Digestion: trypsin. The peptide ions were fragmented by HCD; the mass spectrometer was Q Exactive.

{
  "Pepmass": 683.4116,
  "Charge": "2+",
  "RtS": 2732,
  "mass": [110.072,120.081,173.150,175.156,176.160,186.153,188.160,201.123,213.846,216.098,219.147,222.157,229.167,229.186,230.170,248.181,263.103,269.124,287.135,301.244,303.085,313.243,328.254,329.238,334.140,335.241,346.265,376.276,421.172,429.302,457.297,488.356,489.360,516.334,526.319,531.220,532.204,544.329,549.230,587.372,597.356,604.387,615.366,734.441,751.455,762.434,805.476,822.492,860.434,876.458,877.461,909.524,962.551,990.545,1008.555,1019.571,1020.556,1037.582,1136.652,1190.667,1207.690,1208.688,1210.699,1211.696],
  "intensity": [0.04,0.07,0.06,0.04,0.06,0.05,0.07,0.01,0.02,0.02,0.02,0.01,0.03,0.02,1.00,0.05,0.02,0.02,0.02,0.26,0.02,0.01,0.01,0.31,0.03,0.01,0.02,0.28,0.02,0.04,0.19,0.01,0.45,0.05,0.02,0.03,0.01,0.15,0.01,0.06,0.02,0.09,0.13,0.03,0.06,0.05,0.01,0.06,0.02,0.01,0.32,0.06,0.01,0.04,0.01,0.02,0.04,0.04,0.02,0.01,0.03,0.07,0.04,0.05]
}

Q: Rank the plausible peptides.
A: [+229.1629]-VQSAFDIK[+229.1629] (99%)

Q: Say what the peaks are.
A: imm F (120.081) | int. QS (216.098) | whole tag (230.170) | int. FD (263.103) | int. QSA-H2O (269.124) | int. QSA (287.135) | a1 (301.244) | b1 (329.238) | int. AFD (334.140) | y1 (376.276) | int. SAFD (421.172) | a2 (429.302) | b2 (457.297) | y2 (489.360) | a3 (516.334) | b3-H2O (526.319) | b3 (544.329) | a4 (587.372) | b4-H2O (597.356) | y3 (604.387) | b4 (615.366) | a5 (734.441) | y4 (751.455) | b5 (762.434) | y5 (822.492) | b6-NH3 (860.434) | b6 (877.461) | y6 (909.524) | a7 (962.551) | b7 (990.545) | y7-H2O (1019.571) | y7-NH3 (1020.556) | y7 (1037.582)

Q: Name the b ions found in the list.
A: b1, b2, b3, b4, b5, b6 and b7.